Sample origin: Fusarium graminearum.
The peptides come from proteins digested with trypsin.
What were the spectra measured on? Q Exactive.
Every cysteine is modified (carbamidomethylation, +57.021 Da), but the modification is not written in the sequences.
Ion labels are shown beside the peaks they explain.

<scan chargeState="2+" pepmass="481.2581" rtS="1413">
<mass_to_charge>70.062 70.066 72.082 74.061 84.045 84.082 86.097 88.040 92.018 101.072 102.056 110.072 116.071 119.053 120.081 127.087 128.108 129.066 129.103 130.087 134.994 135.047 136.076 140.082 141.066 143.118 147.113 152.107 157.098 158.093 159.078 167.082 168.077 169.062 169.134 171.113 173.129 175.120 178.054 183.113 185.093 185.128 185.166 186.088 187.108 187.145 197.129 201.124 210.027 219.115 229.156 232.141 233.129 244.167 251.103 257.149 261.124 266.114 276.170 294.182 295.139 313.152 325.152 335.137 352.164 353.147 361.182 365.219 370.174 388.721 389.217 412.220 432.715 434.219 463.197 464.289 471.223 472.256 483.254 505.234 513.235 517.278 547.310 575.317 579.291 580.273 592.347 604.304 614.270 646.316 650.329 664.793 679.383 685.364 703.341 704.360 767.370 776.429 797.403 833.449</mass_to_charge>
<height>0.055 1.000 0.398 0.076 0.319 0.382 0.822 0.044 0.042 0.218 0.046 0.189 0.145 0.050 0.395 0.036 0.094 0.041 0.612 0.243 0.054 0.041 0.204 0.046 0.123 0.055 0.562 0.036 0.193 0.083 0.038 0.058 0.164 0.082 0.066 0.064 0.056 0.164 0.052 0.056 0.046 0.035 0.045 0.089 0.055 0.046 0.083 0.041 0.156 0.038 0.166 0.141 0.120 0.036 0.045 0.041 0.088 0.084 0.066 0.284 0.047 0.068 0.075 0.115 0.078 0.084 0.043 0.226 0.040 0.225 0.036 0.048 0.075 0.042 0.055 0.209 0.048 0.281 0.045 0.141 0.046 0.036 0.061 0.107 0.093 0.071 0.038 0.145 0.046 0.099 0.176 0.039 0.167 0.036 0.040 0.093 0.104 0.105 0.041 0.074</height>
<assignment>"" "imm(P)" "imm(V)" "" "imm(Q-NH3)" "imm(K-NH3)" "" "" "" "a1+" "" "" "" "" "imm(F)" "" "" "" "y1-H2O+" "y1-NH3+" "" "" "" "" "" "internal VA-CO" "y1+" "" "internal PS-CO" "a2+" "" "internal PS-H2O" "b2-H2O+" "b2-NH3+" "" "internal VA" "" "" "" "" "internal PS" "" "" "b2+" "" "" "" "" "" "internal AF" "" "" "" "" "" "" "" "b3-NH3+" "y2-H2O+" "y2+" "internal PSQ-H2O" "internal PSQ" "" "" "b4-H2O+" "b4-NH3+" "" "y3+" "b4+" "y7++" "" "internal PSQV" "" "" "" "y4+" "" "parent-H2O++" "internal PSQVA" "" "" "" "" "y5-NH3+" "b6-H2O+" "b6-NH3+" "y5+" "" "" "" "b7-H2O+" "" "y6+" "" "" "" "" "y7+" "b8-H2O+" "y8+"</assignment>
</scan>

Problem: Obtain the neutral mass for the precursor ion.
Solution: Mass (neutral) 960.502 Da, computed as (m/z − 1.00728) × 2.

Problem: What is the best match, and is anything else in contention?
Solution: {"QGPSQVAFK": "99%"}

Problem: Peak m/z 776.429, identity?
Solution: Ion: y7+. m/z: 776.429. Corresponds to the last 7 residues (PSQVAFK), charge 1+.